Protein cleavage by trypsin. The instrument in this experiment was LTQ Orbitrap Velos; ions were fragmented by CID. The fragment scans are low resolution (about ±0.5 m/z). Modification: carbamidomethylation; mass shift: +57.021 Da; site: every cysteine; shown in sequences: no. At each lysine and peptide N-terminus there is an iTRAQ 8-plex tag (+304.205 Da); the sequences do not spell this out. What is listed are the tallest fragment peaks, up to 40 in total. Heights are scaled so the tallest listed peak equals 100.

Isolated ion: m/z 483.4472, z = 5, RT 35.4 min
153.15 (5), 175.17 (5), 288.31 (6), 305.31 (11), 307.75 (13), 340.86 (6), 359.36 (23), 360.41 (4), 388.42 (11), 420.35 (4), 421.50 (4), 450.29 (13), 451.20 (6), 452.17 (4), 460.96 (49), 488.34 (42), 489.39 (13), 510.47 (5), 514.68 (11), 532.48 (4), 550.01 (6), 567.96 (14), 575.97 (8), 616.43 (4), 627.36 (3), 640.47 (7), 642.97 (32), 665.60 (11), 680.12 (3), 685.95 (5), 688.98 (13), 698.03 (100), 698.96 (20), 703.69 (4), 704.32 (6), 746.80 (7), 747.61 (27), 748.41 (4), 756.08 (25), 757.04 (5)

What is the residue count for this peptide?
15 residues long.

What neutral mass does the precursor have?
2412.200 Da. Working: subtract the proton mass 1.00728 from the m/z, then multiply by 5.

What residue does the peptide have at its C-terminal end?
That is arginine (R).

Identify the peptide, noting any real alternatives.
DDTM[+15.9949]HETEDVKEAIR (confidence 99%)

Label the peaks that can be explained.
175.17 y1
288.31 y2
359.36 y3
488.34 y4
510.47 y6^2
567.96 y7^2
665.60 y14^3
420.35 b1
575.97 b7^2
640.47 b8^2
698.03 b9^2
642.97 b11^3
688.98 b9-18^2
460.96 b5^2 or y5^2
747.61 y10^2 or b10^2
360.41 y3 13C
489.39 y4 13C

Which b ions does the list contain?
b1, b7, b8, b9 and b11.

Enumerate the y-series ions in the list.
y1, y2, y3, y4, y6, y7 and y14.

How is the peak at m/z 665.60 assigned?
The ion at m/z 665.60 is y14^3, corresponding to the last 14 residues (DTMHETEDVKEAIR), charge 3+.